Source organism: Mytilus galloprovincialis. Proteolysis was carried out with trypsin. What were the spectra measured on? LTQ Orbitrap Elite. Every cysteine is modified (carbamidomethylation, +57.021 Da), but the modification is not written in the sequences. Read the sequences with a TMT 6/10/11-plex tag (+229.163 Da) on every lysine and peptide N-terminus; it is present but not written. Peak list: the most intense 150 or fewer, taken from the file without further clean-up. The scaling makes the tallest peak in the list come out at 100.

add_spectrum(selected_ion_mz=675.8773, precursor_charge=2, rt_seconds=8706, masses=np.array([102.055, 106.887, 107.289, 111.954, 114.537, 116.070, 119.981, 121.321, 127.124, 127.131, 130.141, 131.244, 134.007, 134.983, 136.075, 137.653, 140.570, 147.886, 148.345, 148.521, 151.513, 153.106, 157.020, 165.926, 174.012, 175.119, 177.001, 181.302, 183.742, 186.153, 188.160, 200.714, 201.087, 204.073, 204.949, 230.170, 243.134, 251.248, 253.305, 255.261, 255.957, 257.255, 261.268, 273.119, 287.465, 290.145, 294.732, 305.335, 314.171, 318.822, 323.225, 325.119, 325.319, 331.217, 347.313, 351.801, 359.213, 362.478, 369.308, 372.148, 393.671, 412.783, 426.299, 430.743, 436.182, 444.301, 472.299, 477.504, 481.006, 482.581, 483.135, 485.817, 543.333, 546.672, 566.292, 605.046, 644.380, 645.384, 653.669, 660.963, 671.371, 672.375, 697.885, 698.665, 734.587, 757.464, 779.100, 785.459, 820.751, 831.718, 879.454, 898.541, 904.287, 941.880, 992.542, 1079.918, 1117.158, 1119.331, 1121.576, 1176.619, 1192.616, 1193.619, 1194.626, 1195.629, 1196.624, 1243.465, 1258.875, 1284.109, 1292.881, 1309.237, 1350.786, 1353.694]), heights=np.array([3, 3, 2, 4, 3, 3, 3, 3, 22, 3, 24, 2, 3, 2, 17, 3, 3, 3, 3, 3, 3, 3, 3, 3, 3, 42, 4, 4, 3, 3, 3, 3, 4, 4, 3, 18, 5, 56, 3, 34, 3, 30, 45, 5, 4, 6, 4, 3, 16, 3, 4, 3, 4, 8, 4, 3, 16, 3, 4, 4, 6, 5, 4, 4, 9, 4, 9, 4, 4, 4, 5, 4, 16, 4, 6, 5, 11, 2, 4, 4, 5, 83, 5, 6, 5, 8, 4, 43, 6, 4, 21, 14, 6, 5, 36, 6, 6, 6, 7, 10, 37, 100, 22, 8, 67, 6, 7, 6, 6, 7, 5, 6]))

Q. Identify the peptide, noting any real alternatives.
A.
  EIAEILYDR (0.99)

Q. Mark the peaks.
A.
  672.38 b4+
  785.46 b5+
  175.12 y1+
  992.54 y8+
  130.14 reporter
  127.12 reporter
  879.45 y7+
  230.17 cleaved tag
  136.08 imm(Y)
  543.33 b3+
  314.17 int. IAE
  359.21 b1+
  898.54 b6+
  644.38 a4+
  472.30 b2+
  436.18 y3-NH3+
  757.46 a5+
  331.22 a1+
  290.15 y2+
  566.29 y4+
  273.12 y2-NH3+
  444.30 a2+
  102.06 imm(E)
  127.13 reporter
  645.38 a4+ M+1

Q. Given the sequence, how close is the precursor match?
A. The deviation from the calculated m/z of 675.8770 is +0.5 ppm.